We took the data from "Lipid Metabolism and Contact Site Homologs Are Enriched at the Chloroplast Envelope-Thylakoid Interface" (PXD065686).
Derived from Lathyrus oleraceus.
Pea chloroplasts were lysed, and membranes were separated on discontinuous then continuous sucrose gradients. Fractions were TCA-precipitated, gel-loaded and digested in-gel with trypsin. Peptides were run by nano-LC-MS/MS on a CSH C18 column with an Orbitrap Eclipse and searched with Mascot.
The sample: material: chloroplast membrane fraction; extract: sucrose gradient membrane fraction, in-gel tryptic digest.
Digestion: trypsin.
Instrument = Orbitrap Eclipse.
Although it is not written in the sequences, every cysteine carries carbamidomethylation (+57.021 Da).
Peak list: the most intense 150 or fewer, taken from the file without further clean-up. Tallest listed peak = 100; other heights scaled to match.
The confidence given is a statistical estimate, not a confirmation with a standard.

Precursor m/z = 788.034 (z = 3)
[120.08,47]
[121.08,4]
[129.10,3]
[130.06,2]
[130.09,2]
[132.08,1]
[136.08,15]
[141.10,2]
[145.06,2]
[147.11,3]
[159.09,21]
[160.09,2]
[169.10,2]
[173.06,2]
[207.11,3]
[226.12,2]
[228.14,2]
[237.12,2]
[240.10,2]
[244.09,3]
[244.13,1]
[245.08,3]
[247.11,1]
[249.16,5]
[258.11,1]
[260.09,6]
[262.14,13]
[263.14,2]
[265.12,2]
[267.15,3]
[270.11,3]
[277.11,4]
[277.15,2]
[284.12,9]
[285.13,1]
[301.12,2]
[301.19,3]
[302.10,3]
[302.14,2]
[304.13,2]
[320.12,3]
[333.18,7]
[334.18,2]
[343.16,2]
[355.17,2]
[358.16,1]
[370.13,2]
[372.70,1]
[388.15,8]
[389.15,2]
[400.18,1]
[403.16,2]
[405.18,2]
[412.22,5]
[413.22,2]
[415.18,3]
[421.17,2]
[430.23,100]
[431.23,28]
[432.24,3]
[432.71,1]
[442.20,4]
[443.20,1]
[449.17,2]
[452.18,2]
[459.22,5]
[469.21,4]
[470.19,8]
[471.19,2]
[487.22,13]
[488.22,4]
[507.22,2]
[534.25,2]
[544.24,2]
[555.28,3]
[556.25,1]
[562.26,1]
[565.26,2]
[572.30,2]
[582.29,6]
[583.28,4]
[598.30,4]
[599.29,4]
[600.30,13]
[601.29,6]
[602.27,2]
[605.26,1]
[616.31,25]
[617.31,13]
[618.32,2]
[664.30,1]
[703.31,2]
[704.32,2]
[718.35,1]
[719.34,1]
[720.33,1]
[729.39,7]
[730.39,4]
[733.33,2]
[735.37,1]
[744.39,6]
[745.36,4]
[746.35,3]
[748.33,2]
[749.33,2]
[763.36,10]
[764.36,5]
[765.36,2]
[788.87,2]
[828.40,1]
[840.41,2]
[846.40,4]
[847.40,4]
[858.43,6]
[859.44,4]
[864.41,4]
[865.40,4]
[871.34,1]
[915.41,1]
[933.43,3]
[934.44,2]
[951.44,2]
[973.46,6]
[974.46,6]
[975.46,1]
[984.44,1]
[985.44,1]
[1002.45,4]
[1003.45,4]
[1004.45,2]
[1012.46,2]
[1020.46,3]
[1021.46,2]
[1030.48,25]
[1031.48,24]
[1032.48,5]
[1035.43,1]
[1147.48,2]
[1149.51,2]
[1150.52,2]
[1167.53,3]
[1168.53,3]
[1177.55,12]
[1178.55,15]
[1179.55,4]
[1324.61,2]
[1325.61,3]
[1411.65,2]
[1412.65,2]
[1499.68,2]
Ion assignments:
120.08: Imm-F
121.08: Imm-F M+1
129.10: y1-H2O
130.09: y1-NH3
136.08: Imm-Y
141.10: int(PA-CO)
145.06: b2
147.11: y1
159.09: Imm-W
160.09: Imm-W M+1
169.10: int(PA)
173.06: int(GD)
228.14: int(QV)
237.12: int(YT-CO)
244.09: int(DQ)
244.13: y2-H2O
245.08: int(DE)
247.11: int(YT-H2O)
249.16: int(LY-CO)
260.09: b3
262.14: y2
263.14: y2 M+1
265.12: int(YT)
277.15: int(LY)
284.12: int(PAD)
285.13: int(PAD) M+1
301.12: int(GDQ)
302.10: int(GDE)
320.12: int(FGD)
333.18: y3
334.18: y3 M+1
343.16: int(DQV)
358.16: int(DEL)
370.13: b4-H2O
388.15: b4
389.15: b4 M+1
400.18: int(GDQV)
412.22: y4-H2O
413.22: y4-H2O M+1
415.18: int(GDEL)
430.23: y4
431.23: y4 M+1
432.24: y4 M+2
449.17: int(FGDE)
459.22: a5
469.21: b5-H2O
470.19: b5-NH3
471.19: b5-NH3 M+1
487.22: b5
488.22: b5 M+1
572.30: a6
582.29: b6-H2O
583.28: b6-NH3
598.30: y5-H2O
600.30: b6
616.31: y5
617.31: y5 M+1
618.32: y5 M+2
729.39: y6
730.39: y6 M+1
735.37: a7
763.36: b7
764.36: b7 M+1
840.41: y7-H2O
846.40: b8-H2O
847.40: b8-H2O M+1
858.43: y7
859.44: y7 M+1
864.41: b8
933.43: b9-H2O
934.44: b9-H2O M+1
951.44: b9
973.46: y8
974.46: y8 M+1
1012.46: y9-H2O
1020.46: b10-H2O
1021.46: b10-H2O M+1
1030.48: y9
1031.48: y9 M+1
1032.48: y9 M+2
1167.53: b11-H2O
1168.53: b11-H2O M+1
1177.55: y10
1178.55: y10 M+1
1179.55: y10 M+2
1324.61: y11
1325.61: y11 M+1
1411.65: y12
1412.65: y12 M+1
Top candidate: SGDQVLYTSSFFGDELWPADK - high, 99%
Modifications: none
Molecular formula: C108H152N24O36
Calculated mass: 2361.0801 Da
Intensity explained: 82%
Order not shown by the fragments: S1-G2